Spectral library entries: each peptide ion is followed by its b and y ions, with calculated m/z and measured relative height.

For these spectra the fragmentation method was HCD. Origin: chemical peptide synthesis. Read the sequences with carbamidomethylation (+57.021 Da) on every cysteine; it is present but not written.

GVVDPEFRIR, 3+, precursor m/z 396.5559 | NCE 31
157.097 [50] (b2)
175.119 [60] (y1)
296.190 [120] (y4++)
409.238 [999] (y6++)
466.751 [50] (y7++)
516.285 [110] (y8++)
591.373 [10] (y4)
720.415 [10] (y5)
817.468 [20] (y6)

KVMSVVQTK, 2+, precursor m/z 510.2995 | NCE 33
147.113 [300] (y1)
228.171 [80] (b2)
248.160 [200] (y2)
287.682 [130] (y5++)
359.211 [20] (b3)
376.219 [130] (y3)
396.718 [10] (y7++)
446.243 [20] (b4)
446.252 [30] (y8++)
475.287 [150] (y4)
545.312 [50] (b5)
574.356 [999] (y5)
644.380 [60] (b6)
661.388 [240] (y6)
772.439 [30] (b7)
792.428 [619] (y7)
873.486 [30] (b8)
891.497 [260] (y8)

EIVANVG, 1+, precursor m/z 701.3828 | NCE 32
175.108 [160] (y2)
243.134 [999] (b2)
289.151 [90] (y3)
342.202 [709] (b3)
360.188 [60] (y4)
413.239 [250] (b4)
527.282 [260] (b5)
626.351 [180] (b6)

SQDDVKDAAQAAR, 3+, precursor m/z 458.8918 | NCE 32
175.119 [240] (y1)
216.098 [380] (b2)
223.130 [20] (y4++)
246.156 [120] (y2)
258.648 [10] (y5++)
317.193 [390] (y3)
331.125 [40] (b3)
415.728 [480] (y8++)
430.193 [10] (b8++)
445.252 [450] (y4)
446.152 [50] (b4)
465.262 [260] (y9++)
516.289 [330] (y5)
522.775 [110] (y10++)
545.220 [20] (b5)
580.289 [460] (y11++)
587.326 [440] (y6)
702.353 [999] (y7)
788.342 [30] (b7)
830.448 [300] (y8)
859.379 [30] (b8)
929.516 [20] (y9)

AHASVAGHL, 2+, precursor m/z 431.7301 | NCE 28
132.102 [150] (y1)
209.103 [999] (b2)
269.161 [200] (y2)
280.140 [230] (b3)
326.182 [180] (y3)
366.183 [150] (b8++)
396.212 [380] (y8++)
397.219 [210] (y4)
583.320 [200] (y6)
594.299 [150] (b7)
654.357 [829] (y7)

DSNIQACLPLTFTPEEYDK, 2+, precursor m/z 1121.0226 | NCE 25
147.113 [10] (y1)
262.140 [30] (y2)
317.109 [170] (b3)
425.203 [40] (y3)
430.193 [160] (b4)
554.246 [30] (y4)
558.252 [60] (b5)
629.289 [140] (b6)
780.341 [380] (y6)
789.320 [120] (b7)
881.389 [220] (y7)
902.404 [210] (b8)
906.430 [60] (y15++)
962.972 [20] (y16++)
999.456 [10] (b9)
1028.457 [110] (y8)
1112.541 [70] (b10)
1129.505 [160] (y9)
1213.588 [30] (b11)
1242.589 [30] (y10)
1339.642 [999] (y11)
1360.657 [20] (b12)
1452.726 [170] (y12)
1461.704 [40] (b13)
1612.756 [220] (y13)
1683.793 [230] (y14)
1811.852 [90] (y15)

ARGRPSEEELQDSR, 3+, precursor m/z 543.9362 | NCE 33
175.119 [33] (y1)
221.138 [16] (b4++)
262.151 [639] (y2)
377.178 [16] (y3)
377.701 [33] (b7++)
442.223 [33] (b8++)
505.237 [49] (y4)
506.744 [65] (b9++)
563.286 [33] (b10++)
618.321 [49] (y5)
627.315 [49] (b11++)
684.829 [999] (b12++)
701.831 [33] (y12++)
747.363 [33] (y6)
876.406 [16] (y7)

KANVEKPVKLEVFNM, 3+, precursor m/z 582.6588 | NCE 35
150.058 [999] (y1)
200.139 [159] (b2)
264.101 [454] (y2)
314.182 [114] (b3)
384.224 [45] (b7++)
413.251 [204] (b4)
433.758 [23] (b8++)
497.806 [68] (b9++)
542.293 [295] (b5)
554.348 [136] (b10++)
618.869 [431] (b11++)
668.403 [590] (b12++)
670.388 [318] (b6)
741.938 [272] (b13++)
798.959 [159] (b14++)
866.509 [91] (b8)

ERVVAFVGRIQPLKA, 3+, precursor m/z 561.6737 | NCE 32
218.150 [180] (y2)
286.151 [10] (b2)
351.700 [20] (b6++)
401.235 [20] (b7++)
428.287 [40] (y4)
507.796 [40] (b9++)
555.325 [90] (b5)
556.345 [80] (y5)
564.338 [70] (b10++)
564.848 [30] (y10++)
628.367 [719] (b11++)
676.893 [60] (b12++)
702.393 [100] (b6)
733.436 [999] (b13++)
797.483 [30] (b14++)
801.462 [10] (b7)
882.552 [10] (y8)

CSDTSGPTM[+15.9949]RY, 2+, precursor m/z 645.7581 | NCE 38
182.081 [182] (y1)
248.070 [999] (b2)
338.182 [363] (y2)
342.163 [136] (y5++)
363.097 [976] (b3)
464.145 [159] (b4)
485.218 [159] (y3)
586.265 [159] (y4)
683.318 [636] (y5)
740.340 [954] (y6)
827.372 [976] (y7)
928.419 [454] (y8)
1043.446 [431] (y9)
1130.478 [136] (y10)

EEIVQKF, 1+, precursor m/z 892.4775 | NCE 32
259.092 [999] (b2)
294.181 [500] (y2)
372.177 [879] (b3)
422.240 [270] (y3)
471.245 [210] (b4)
521.308 [160] (y4)
599.304 [60] (b5)
634.392 [100] (y5)